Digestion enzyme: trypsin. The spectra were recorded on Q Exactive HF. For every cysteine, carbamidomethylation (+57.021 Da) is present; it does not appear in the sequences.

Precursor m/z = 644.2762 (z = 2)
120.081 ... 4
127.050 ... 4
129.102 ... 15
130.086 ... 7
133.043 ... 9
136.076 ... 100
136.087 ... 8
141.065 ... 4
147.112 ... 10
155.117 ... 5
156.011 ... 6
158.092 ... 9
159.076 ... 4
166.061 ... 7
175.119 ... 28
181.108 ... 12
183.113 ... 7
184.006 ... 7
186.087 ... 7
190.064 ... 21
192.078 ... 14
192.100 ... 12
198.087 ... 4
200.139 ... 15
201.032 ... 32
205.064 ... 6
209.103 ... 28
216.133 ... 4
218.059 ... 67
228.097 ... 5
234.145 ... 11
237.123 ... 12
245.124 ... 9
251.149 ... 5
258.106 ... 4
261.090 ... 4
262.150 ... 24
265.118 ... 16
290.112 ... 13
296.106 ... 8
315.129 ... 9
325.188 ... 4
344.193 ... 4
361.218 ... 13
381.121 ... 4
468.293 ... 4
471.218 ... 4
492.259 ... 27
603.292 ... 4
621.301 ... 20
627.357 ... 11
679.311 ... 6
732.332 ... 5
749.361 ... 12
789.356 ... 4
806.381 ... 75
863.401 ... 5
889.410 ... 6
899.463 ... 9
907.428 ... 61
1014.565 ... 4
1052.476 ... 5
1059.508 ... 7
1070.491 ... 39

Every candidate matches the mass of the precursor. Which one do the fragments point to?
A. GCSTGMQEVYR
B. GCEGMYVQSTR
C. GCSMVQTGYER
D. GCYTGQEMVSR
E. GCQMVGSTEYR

Candidate D: GCYTGQEMVSR.

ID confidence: 99%
Assignments: 175.119 is y1; 262.150 is y2; 361.218 is y3; 492.259 is y4; 621.301 is y5; 749.361 is y6; 806.381 is y7; 907.428 is y8; 1070.491 is y9; 218.059 is b2; 381.121 is b3; 158.092 is y1-NH3; 245.124 is y2-NH3; 344.193 is y3-NH3; 603.292 is y5-H2O; 732.332 is y6-NH3; 789.356 is y7-NH3; 889.410 is y8-H2O; 1052.476 is y9-H2O; 190.064 is a2; 141.065 is internal TG-H2O; 159.076 is internal TG; 186.087 is internal GQ; 237.123 is internal YT-CO; 258.106 is internal QE; 261.090 is internal EM; 265.118 is internal YT; 315.129 is internal GQE; 133.043 is imm. C(cam); 136.076 is imm. Y